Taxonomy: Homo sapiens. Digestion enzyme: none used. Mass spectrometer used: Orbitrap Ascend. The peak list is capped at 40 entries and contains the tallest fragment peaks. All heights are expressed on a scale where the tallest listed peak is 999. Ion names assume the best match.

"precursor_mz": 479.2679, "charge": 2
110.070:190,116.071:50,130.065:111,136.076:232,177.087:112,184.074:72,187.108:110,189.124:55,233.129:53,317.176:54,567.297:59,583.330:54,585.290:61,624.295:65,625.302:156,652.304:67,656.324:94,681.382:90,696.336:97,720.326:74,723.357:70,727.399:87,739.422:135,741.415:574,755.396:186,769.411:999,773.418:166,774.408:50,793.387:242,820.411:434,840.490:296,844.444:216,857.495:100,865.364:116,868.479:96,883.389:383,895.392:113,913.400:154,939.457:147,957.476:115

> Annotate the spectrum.
189.124 y2; 844.444 y8; 583.330 b6; 769.411 b7; 868.479 b8; 741.415 a7; 840.490 a8

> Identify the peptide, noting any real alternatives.
IAQRGGWVA, 99%

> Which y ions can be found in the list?
y2 and y8.

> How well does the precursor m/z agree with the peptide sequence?
Taking 479.2669 as the calculated m/z, the error equals +2.1 ppm.